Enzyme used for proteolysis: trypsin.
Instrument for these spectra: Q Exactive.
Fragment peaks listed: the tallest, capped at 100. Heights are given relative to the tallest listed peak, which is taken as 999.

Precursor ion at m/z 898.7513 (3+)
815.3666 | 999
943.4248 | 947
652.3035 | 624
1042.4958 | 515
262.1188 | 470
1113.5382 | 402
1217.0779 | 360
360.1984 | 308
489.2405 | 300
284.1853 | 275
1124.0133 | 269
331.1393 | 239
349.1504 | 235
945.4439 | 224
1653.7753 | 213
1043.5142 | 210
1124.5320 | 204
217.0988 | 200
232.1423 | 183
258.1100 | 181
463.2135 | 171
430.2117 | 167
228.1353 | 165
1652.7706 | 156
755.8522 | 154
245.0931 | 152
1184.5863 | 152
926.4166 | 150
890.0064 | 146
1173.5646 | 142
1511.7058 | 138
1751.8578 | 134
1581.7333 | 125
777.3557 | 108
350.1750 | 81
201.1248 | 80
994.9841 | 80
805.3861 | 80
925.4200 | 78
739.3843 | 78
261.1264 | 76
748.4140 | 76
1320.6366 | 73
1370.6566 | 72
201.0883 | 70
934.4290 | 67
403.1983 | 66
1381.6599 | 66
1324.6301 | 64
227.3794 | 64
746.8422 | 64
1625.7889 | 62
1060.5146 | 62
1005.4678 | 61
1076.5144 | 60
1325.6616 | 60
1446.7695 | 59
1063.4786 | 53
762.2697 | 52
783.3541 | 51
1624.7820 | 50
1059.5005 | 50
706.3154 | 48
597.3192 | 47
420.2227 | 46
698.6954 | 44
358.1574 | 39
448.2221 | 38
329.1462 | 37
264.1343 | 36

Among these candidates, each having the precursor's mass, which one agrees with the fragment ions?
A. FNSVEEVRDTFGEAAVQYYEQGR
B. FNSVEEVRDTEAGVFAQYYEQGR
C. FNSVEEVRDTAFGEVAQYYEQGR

FNSVEEVRDTFGEAAVQYYEQGR, option A.

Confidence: 99%
What each peak is: y6 = 815.3666 | y7 = 943.4248 | y5 = 652.3035 | y8 = 1042.4958 | b2 = 262.1188 | y9 = 1113.5382 | y21^2 = 1217.0779 | y3 = 360.1984 | y4 = 489.2405 | y19^2 = 1124.0133 | b3-H2O = 331.1393 | b3 = 349.1504 | y16^2 = 945.4439 | b15 13C = 1653.7753 | y2 = 232.1423 | int EQ = 258.1100 | y7-H2O^2 = 463.2135 | b4-H2O = 430.2117 | int VQ = 228.1353 | b15 = 1652.7706 | b13^2 = 755.8522 | b2-NH3 = 245.0931 | y10 = 1184.5863 | y7-NH3 = 926.4166 | y20^2 = 1173.5646 | b16 = 1751.8578 | b14 = 1581.7333 | y17^2 = 994.9841 | b7 = 805.3861 | y7-H2O = 925.4200 | y12 = 1370.6566 | int EA = 201.0883 | b12 = 1381.6599 | b11 = 1324.6301 | b13-H2O^2 = 746.8422 | a15 13C = 1625.7889 | b9 = 1076.5144 | a15 = 1624.7820 | y18^2 = 1059.5005 | b6 = 706.3154 | b4 = 448.2221 | int GEAA = 329.1462